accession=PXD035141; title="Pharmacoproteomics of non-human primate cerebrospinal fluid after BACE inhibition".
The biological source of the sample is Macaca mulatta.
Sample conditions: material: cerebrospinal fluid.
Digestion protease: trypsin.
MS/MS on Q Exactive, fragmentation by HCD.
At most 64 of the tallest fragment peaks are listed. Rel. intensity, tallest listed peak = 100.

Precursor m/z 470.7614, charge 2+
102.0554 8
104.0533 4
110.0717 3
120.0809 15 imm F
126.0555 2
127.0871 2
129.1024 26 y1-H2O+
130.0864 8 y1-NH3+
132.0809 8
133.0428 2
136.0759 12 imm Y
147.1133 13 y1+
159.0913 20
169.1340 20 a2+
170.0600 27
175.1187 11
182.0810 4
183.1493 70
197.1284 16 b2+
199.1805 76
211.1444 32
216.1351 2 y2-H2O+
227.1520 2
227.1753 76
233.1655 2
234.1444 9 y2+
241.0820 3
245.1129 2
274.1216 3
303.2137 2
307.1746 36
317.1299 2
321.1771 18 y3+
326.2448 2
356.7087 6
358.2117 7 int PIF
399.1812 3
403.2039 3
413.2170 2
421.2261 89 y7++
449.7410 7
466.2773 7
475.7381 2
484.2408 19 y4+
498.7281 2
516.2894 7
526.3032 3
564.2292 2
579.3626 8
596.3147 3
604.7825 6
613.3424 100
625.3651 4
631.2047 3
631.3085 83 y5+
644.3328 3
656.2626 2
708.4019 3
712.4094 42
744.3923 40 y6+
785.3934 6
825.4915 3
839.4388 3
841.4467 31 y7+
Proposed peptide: VPIFYSSK [high]
Mods: none
Theoretical neutral mass: 939.5066 Da
Mass error: +1.8 ppm
Share of listed intensity explained: 39%
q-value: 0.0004